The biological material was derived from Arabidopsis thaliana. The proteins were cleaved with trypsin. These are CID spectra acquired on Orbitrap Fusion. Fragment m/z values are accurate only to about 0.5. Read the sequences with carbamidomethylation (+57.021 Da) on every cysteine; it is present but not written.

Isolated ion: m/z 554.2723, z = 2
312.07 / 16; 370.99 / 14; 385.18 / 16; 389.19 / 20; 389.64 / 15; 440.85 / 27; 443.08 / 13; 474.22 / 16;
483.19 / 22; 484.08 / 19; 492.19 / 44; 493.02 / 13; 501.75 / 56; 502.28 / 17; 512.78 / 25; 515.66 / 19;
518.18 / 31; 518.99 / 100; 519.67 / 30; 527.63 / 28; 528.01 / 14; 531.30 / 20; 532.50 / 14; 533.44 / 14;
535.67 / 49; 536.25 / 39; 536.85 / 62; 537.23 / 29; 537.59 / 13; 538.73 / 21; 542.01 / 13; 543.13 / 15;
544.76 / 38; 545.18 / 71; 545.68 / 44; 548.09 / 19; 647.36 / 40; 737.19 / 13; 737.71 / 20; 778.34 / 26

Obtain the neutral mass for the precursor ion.
(m/z − 1.00728) × 2 = 1106.530 Da.

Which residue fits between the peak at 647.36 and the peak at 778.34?
The gap comes to 130.98. The residue that fits is methionine (M), residue mass 131.04.

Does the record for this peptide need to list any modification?
The answer is no.

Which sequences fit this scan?
ETVMEETIR
Match probability: 99%

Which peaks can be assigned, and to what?
ion	m/z
b3-H2O	312.07
y3	389.19
b4-H2O	443.08
y4	518.18
precursor-H2O^2	545.18
y5	647.36
y6	778.34